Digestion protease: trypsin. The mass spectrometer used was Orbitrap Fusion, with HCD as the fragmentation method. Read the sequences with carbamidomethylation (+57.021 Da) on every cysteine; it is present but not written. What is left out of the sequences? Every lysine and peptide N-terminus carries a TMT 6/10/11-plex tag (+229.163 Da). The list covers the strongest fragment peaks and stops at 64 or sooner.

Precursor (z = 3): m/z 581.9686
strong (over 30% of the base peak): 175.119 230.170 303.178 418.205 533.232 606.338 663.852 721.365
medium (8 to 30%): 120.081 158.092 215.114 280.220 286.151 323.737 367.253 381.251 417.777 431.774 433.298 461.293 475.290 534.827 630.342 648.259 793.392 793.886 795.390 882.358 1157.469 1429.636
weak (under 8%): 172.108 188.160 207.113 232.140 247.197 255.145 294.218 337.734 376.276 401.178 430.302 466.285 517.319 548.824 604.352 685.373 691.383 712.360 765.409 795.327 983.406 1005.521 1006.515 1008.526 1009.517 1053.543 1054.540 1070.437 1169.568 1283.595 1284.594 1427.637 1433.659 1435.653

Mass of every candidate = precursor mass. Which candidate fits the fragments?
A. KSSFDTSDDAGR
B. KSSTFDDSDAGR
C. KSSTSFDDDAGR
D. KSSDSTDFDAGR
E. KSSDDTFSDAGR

The answer is C. Tally of matched b and y ions: 14 for A, 14 for B, 20 for C, 12 for D and 12 for E.

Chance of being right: 0.99
Explained peaks: 120.081 (immonium F), 158.092 (y1-NH3), 175.119 (y1), 215.114 (y2-NH3), 230.170 (cleaved tag), 232.140 (y2), 286.151 (y3-NH3), 294.218 (b1 2+), 303.178 (y3), 337.734 (b2 2+), 381.251 (b3 2+), 401.178 (y4-NH3), 418.205 (y4), 431.774 (b4 2+), 466.285 (b5-H2O 2+), 475.290 (b5 2+), 533.232 (y5), 548.824 (b6 2+), 606.338 (b7 2+), 648.259 (y6), 663.852 (b8 2+), 712.360 (b9-H2O 2+), 721.365 (b9 2+), 795.327 (y7), 882.358 (y8), 983.406 (y9), 1070.437 (y10), 1157.469 (y11)